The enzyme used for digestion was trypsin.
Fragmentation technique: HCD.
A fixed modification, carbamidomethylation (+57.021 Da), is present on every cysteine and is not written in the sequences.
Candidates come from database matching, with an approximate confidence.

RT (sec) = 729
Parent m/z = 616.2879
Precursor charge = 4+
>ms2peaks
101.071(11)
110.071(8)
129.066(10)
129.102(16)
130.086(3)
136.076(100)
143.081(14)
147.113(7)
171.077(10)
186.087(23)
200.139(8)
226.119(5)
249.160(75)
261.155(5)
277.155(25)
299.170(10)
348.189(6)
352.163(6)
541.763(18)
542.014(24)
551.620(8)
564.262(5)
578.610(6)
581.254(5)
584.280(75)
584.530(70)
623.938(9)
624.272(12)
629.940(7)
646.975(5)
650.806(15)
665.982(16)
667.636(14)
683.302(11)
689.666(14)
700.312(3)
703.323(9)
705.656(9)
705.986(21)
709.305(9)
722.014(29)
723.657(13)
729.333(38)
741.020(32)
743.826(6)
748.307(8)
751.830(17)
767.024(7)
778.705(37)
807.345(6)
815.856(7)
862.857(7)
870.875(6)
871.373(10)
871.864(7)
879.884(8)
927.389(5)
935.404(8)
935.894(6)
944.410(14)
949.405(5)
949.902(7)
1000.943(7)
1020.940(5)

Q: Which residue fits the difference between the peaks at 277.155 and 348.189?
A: The difference is 71.034, which corresponds to alanine (A), residue mass 71.037.

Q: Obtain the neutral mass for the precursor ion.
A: 2461.122 Da, calculated as (m/z − 1.00728) × 4.

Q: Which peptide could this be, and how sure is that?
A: YLANIEQQHGNSGRNSESESNK (0.99)

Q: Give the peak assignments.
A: imm. Q (101.071) | imm. H (110.071) | y(1)-H2O (129.102) | y(1)-NH3 (130.086) | imm. Y (136.076) | y(1) (147.113) | internal-AN (186.087) | a(2) (249.160) | y(2) (261.155) | b(2) (277.155) | internal-LAN (299.170) | b(3) (348.189) | y(5) (564.262) | y(17)^3+ (629.940) | y(18)^3+ (667.636) | y(13)^2+ (683.302) | b(19)^3+ (705.656) | b(19)^3+ 13C (705.986) | y(20)^3+ (729.333) | y(14)^2+ (751.830) | y(21)^3+ (767.024) | y(15)-NH3^2+ (807.345) | y(15)^2+ (815.856) | y(16)-H2O^2+ (870.875) | y(16)-NH3^2+ (871.373) | y(16)^2+ (879.884) | y(17)-H2O^2+ (935.404) | y(17)-NH3^2+ (935.894) | y(17)^2+ (944.410) | y(18)^2+ (1000.943)

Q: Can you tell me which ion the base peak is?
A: The signal at m/z 136.076 corresponds to imm. Y, namely the immonium ion of tyrosine.

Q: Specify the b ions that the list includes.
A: b2, b3 and b19.

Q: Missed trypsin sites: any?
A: 1, located after R14.

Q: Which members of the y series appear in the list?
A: y1, y2, y5, y13, y14, y15, y16, y17, y18, y20 and y21.